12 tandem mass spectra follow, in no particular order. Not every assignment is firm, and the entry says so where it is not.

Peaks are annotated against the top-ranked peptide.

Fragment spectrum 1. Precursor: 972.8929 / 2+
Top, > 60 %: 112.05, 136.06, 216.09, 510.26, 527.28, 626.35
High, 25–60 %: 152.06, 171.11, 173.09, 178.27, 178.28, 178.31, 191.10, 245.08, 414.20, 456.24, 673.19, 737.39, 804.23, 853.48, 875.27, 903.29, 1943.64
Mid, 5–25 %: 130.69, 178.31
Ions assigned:
- 191.10: y2 +AT
- 171.11: b2 +AV
- 414.20: b4 +EN
- 527.28: b5 +L
- 626.35: b6 +V
- 853.48: b8 +QV
- 173.09: y2-H2O
- 510.26: b5-NH3
- 456.24: int. VENL
Putative peptide: AVENLVQVMT(+79.97)DDDDEAT
Probability correct: 0.90
Precursor mass error: +0.3 ppm; Bonds covered: 6 of 16

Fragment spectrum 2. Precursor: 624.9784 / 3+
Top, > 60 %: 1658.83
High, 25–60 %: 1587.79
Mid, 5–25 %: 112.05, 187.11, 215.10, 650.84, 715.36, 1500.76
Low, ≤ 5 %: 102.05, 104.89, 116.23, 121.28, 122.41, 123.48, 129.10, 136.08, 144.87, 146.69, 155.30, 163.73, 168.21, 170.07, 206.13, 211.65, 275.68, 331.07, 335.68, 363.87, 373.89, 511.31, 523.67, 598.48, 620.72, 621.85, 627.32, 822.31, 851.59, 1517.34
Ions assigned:
- 650.84: y10++
- 715.36: y11++ +E
- 1500.76: y12 +A
- 1587.79: y13 +S
- 1658.83: y14 +A
- 215.10: b2 +DV
- 187.11: a2
- 102.05: imm E
- 136.08: imm Y
Putative peptide: DVASAEALIDRHQEYR
Probability correct: 0.90
Precursor mass error: +0.4 ppm; Bonds covered: 5 of 15

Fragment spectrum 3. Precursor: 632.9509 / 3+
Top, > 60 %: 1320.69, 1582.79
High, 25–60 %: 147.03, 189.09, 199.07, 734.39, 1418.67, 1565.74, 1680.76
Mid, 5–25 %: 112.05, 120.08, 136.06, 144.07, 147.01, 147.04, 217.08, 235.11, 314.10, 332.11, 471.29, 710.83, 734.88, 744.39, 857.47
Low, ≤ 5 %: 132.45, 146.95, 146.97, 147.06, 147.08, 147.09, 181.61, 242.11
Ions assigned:
- 471.29: y4
- 744.39: y7 +EGS
- 857.47: y8 +L
- 1418.67: y13
- 1565.74: y14 +F
- 1680.76: y15 +D
- 217.08: b2 +DT
- 332.11: b3 +D
- 1320.69: y13-H3PO4
- 734.39: y14-H3PO4++
- 1582.79: y15-H3PO4
- 199.07: b2-H2O
- 314.10: b3-H2O
- 189.09: a2
- 242.11: int. GSP
- 120.08: imm F
- 734.88: y14-H3PO4++ isotope
Putative peptide: DTDFGS(+79.97)SLHLEGSPQVK
Probability correct: 0.45
Runners-up: DTDFGSS(+79.97)LHLEGSPQVK [0.45]
Positional isomers that this scan does not fully resolve.

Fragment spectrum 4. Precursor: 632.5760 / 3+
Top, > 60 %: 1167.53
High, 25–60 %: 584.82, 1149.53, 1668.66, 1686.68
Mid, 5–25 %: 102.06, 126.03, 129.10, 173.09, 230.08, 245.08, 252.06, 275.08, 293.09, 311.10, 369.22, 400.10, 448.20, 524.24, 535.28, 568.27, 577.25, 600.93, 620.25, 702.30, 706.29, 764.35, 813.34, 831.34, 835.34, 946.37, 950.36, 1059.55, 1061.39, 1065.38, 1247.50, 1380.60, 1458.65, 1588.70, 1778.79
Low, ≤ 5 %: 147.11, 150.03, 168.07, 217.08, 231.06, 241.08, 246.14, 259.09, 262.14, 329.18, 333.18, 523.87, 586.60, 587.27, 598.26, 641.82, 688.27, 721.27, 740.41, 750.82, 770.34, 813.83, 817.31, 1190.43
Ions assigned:
- 147.11: y1 +K
- 262.14: y2 +D
- 333.18: y3 +A
- 448.20: y4 +D
- 577.25: y5 +E
- 706.29: y6 +E
- 835.34: y7 +E
- 950.36: y8 +D
- 1065.38: y9 +D
- 329.18: b3 +KAE
- 587.27: b5 +EE
- 702.30: b6 +D
- 831.34: b7 +E
- 946.37: b8 +D
- 1061.39: b9 +D
- 1190.43: b10 +E
- 129.10: y1-H2O
- 688.27: y6-H2O
- 817.31: y7-H2O
- 102.06: imm E
Putative peptide: KAEEEDEDDEEEDADK
Probability correct: 0.99
Precursor mass error: -0.7 ppm; Bonds covered: 12 of 15

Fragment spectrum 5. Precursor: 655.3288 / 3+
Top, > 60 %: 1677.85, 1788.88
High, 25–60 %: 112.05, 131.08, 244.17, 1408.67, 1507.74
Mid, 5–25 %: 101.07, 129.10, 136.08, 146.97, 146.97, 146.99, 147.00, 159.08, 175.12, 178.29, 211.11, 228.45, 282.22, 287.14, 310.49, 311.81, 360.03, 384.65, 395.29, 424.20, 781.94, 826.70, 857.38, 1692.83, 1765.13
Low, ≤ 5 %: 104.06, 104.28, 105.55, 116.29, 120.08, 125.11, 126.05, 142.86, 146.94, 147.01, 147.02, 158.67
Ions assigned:
- 244.17: y2 +PK
- 1408.67: y12
- 1507.74: y13 +V
- 1677.85: y15 +GL
- 159.08: b2 +SA
- 287.14: b3 +Q
- 129.10: y1-H2O
- 1788.88: y16-NH3
- 131.08: a2
- 101.07: imm Q
Putative peptide: SAQGLVSSS(+79.97)PKEIENLPK
Probability correct: 0.70
Runners-up: SAQGLVSS(+79.97)SPKEIENLPK [0.10]; SAQGLVS(+79.97)SSPKEIENLPK [0.05]
Positional isomers that this scan does not fully resolve.

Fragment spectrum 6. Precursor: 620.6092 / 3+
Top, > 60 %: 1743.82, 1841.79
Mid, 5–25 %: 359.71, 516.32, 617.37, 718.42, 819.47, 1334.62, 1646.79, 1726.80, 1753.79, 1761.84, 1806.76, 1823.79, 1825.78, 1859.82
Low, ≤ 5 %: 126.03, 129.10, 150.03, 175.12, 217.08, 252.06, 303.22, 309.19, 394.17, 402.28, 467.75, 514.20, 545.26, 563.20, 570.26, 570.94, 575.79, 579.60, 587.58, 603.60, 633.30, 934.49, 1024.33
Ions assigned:
- 175.12: y1 +R
- 303.22: y2 +K
- 402.28: y3 +V
- 516.32: y4 +N
- 617.37: y5 +T
- 309.19: y5++
- 718.42: y6 +T
- 359.71: y6++
- 819.47: y7 +T
- 934.49: y8 +D
- 467.75: y8++
- 575.79: y10++ +SE
- 633.30: y11++ +D
- 1334.62: y12-H3PO4
- 1024.33: b9-NH3
- 563.20: b10-NH3++
- 1859.82: parent
Putative peptide: QGNKS(+79.97)DSEDTTTNVKR
Probability correct: 0.98
Precursor mass error: -0.0 ppm; Bonds covered: 10 of 15

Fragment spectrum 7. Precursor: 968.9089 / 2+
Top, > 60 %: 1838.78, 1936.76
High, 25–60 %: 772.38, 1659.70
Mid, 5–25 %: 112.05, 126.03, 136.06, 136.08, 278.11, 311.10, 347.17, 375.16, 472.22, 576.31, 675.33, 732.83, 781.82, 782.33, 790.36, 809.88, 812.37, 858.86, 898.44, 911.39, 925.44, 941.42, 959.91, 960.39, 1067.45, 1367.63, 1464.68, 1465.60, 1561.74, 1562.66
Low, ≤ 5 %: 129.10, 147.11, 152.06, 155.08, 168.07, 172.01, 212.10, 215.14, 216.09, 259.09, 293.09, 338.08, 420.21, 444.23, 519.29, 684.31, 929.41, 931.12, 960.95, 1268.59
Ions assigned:
- 147.11: y1 +K
- 420.21: y4 +GSE
- 675.33: y7 +PGT
- 772.38: y8 +P
- 1465.60: y14
- 1562.66: y15 +P
- 1659.70: y16 +P
- 858.86: y17++ +G
- 278.11: b3 +YGG
- 375.16: b4 +P
- 472.22: b5 +P
- 812.37: b8 +PGW
- 941.42: b9 +E
- 129.10: y1-H2O
- 898.44: y10-H3PO4
- 1367.63: y14-H3PO4
- 684.31: y14-H3PO4++
- 1464.68: y15-H3PO4
- 732.83: y15-H3PO4++
- 1561.74: y16-H3PO4
- 809.88: y17-H3PO4++
- 1067.45: b11-H3PO4
- 347.17: a4
- 444.23: a5
- 959.91: parent-H2O++
- 960.39: parent-NH3++
- 155.08: int. GP
- 212.10: int. GGP
- 136.08: imm Y
Putative peptide: YGGPPPGWEGS(+79.97)PPGTGSEK
Probability correct: 0.99
Precursor mass error: -0.4 ppm; Bonds covered: 10 of 18

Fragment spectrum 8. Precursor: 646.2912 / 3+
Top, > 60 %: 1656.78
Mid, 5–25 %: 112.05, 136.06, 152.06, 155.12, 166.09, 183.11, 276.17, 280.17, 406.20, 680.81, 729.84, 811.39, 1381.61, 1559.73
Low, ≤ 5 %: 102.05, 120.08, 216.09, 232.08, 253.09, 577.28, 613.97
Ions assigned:
- 276.17: y2 +TR
- 577.28: y4 +WD
- 811.39: y6 +PH
- 406.20: y6++
- 729.84: y12++
- 1559.73: y13 +T
- 1656.78: y14 +P
- 183.11: b2-H3PO4
- 280.17: b3-H3PO4
- 253.09: a2
- 102.05: imm E
- 120.08: imm F
Putative peptide: S(+79.97)LPTVNTEGFPHWDTR
Probability correct: 0.85
Precursor mass error: +0.1 ppm; Bonds covered: 6 of 15

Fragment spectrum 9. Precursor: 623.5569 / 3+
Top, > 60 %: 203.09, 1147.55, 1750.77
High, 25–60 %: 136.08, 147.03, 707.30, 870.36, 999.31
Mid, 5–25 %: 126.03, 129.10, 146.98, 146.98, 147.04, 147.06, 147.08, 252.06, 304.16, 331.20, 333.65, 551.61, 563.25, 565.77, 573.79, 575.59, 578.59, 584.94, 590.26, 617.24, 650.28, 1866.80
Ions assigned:
- 304.16: y2 +ER
- 563.25: y5 +SGD
- 650.28: y6 +S
- 707.30: y7 +G
- 870.36: y8 +Y
- 999.31: b9
Putative peptide: GGRS(+79.97)DDDSEYGSSGDER
Probability correct: 0.65
Runners-up: GGRSDDDS(+79.97)EYGSSGDER [0.25]
Positional isomers that this scan does not fully resolve.

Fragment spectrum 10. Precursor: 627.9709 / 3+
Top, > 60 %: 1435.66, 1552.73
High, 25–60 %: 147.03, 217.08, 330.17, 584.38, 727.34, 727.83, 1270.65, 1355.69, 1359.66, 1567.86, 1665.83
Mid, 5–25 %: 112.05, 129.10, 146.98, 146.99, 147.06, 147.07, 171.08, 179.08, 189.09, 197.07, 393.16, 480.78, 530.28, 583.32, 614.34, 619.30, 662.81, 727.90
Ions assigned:
- 584.38: y6
- 619.30: y12++
- 662.81: y13++ +S
- 727.34: y14++ +E
- 1552.73: y15 +V
- 1665.83: y16 +L
- 217.08: b2 +TD
- 330.17: b3 +L
- 129.10: y1-H2O
- 1355.69: y14-H3PO4
- 1435.66: y14-H2O
- 1567.86: y16-H3PO4
- 189.09: a2
- 727.83: y14++ isotope
Putative peptide: TDLVESSGARDS(+79.97)PGLGLK
Probability correct: 0.65
Runners-up: TDLVESS(+79.97)GARDSPGLGLK [0.15]
Positional isomers that this scan does not fully resolve.

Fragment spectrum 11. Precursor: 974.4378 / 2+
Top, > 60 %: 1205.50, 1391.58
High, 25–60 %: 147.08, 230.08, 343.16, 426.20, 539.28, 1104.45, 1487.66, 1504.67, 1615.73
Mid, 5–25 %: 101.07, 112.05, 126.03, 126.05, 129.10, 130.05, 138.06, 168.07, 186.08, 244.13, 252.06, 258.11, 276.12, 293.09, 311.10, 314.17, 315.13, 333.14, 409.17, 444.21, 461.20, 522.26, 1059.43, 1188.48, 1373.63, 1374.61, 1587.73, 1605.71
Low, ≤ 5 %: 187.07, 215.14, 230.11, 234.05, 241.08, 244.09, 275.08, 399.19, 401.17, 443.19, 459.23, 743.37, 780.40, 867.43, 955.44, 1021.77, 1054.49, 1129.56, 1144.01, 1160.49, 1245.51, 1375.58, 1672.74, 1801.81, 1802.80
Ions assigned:
- 147.08: y1 +Q
- 276.12: y2 +E
- 333.14: y3 +G
- 461.20: y4 +Q
- 1104.45: y9
- 1205.50: y10 +T
- 1391.58: y11 +W
- 1504.67: y12 +L
- 1605.71: y13 +T
- 230.08: b2 +DN
- 343.16: b3 +L
- 444.21: b4 +T
- 743.37: b6 +LW
- 1129.56: b9 +TER
- 1373.63: b11 +DE
- 1487.66: b12 +N
- 1615.73: b13 +Q
- 1672.74: b14 +G
- 1801.81: b15 +E
- 130.05: y1-NH3
- 258.11: y2-H2O
- 315.13: y3-H2O
- 443.19: y4-H2O
- 1188.48: y10-NH3
- 426.20: b4-H2O
- 539.28: b5-H2O
- 955.44: b8-H2O
- 1587.73: a13
- 187.07: int. GE
- 215.14: int. LT
- 244.09: int. EN
- 101.07: imm Q
- 1374.61: b11 isotope
- 1802.80: b15 isotope
Putative peptide: DNLTLWTERDENQGEQ
Probability correct: 0.99
Precursor mass error: +0.2 ppm; Bonds covered: 12 of 15

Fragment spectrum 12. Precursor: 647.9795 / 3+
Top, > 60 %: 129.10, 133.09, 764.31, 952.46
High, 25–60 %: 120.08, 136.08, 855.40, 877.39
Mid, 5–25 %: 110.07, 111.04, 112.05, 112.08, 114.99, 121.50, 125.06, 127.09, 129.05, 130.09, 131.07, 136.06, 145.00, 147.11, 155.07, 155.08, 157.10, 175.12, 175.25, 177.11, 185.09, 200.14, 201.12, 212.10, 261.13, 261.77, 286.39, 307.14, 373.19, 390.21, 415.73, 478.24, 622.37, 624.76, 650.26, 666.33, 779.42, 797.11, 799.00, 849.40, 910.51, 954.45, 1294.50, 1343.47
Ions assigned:
- 147.11: y1 +K
- 307.14: y2 +C(+57.02)
- 855.40: y7
- 952.46: y8 +P
- 650.26: b5
- 764.31: b6 +N
- 877.39: b7 +L
- 129.10: y1-H2O
- 130.09: y1-NH3
- 666.33: b6-H3PO4
- 779.42: b7-H3PO4
- 390.21: b7-H3PO4++
- 849.40: a7
- 157.10: int. PS-CO
- 185.09: int. PS
- 201.12: int. SL
- 120.08: imm F
Putative peptide: TRS(+79.97)PQNLLPSFNSLC(+57.02)K
Probability correct: 0.85
Precursor mass error: -0.7 ppm; Bonds covered: 7 of 15

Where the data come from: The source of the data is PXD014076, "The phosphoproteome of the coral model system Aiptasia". The sample was taken from Exaiptasia diaphana. Digest: trypsin. Peaks come from MaxQuant's processed lists, in which most multiply charged fragments are given as 1+.